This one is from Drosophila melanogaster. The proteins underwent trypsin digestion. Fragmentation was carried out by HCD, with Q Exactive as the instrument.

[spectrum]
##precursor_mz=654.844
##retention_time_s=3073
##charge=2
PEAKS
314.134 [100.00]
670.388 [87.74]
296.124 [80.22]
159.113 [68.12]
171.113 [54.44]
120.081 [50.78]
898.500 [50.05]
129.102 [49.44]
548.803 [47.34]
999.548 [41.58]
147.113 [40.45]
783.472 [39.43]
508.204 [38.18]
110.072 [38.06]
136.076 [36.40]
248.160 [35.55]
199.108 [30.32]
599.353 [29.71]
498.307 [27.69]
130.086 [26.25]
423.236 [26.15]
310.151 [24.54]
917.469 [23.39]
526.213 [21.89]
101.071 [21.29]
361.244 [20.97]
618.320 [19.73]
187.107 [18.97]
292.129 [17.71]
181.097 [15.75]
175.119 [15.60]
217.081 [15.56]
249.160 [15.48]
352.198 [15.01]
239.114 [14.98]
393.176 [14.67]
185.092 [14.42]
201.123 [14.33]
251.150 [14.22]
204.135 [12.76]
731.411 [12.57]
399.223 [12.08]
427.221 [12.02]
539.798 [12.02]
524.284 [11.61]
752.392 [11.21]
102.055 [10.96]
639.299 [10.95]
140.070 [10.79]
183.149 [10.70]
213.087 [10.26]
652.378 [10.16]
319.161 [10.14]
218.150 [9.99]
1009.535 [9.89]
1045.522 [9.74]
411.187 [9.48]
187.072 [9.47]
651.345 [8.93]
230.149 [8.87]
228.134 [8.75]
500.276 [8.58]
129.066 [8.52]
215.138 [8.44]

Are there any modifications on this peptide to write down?
Yes (cyclisation to pyroglutamate on the N-terminus).

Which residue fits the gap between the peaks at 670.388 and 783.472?
That is a gap of 113.084, so it matches leucine or isoleucine (L/I) (residue mass 113.084).

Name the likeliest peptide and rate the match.
[-17.0265]-QTPTDIATHLTK
Probability correct: 0.99
Alternatives: none in contention

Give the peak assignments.
101.071 immonium Q; 110.072 immonium H; 129.102 y(1)-H2O; 130.086 y(1)-NH3; 147.113 y(1); 171.113 internal TP-CO; 181.097 internal TP-H2O; 185.092 a(2); 199.108 internal TP; 213.087 b(2); 215.138 internal LT; 217.081 internal TD; 230.149 y(2)-H2O; 239.114 internal TH; 248.160 y(2); 251.150 internal HL; 292.129 b(3)-H2O; 296.124 internal PTD-H2O; 310.151 internal ATH; 314.134 internal PTD; 352.198 internal THL; 361.244 y(3); 393.176 b(4)-H2O; 411.187 b(4); 423.236 internal IATH; 427.221 internal PTDI; 498.307 y(4); 500.276 y(9)++; 508.204 b(5)-H2O; 526.213 b(5); 539.798 y(10)-H2O++; 548.803 y(10)++; 599.353 y(5); 639.299 b(6); 652.378 y(6)-H2O; 670.388 y(6); 783.472 y(7); 898.500 y(8); 999.548 y(9)

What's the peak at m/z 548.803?
m/z 548.803 corresponds to y(10)++, i.e. the last 10 residues (PTDIATHLTK), charge 2+.

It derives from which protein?
Smr domain-containing protein (Dmel\CG7139, Q9XZ11), residues 688 to 699; it is shared, with other genes numbering 1.

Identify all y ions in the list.
y1, y2, y3, y4, y5, y6, y7, y8, y9 and y10.

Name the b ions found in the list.
b2, b4, b5 and b6.